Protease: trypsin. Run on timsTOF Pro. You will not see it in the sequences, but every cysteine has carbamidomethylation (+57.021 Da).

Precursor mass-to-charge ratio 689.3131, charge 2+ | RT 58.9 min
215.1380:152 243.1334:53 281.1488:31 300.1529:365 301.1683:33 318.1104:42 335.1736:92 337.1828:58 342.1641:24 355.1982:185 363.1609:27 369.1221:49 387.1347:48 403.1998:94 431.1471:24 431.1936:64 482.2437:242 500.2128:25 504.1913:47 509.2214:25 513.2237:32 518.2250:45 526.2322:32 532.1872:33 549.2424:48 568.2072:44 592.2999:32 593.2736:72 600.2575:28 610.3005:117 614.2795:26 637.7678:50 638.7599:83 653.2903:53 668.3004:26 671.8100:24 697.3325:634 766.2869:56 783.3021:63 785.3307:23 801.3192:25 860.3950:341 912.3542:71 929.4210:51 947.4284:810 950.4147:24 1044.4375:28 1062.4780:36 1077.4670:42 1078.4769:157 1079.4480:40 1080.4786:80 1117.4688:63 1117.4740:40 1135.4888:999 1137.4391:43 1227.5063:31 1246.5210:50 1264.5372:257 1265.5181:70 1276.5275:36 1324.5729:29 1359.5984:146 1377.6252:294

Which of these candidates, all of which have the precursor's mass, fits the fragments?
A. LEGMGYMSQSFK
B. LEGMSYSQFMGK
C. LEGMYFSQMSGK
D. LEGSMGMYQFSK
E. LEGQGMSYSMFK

Choice B, LEGMSYSQFMGK. Ion matches (b and y): 7 for A, 13 for B, 7 for C, 7 for D and 6 for E.

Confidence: 99%
Annotated peaks: y3 (335.1736); y4 (482.2437); y5 (610.3005); y6 (697.3325); y7 (860.3950); y8 (947.4284); y9 (1078.4769); y10 (1135.4888); y11 (1264.5372); b2 (243.1334); b3 (300.1529); b4 (431.1936); b5 (518.2250); y5-NH3 (593.2736); y8-H2O (929.4210); y10-H2O (1117.4740); y11-H2O (1246.5210); b5-H2O (500.2128); a2 (215.1380); a4 (403.1998); internal EGM (318.1104); internal YSQF (526.2322)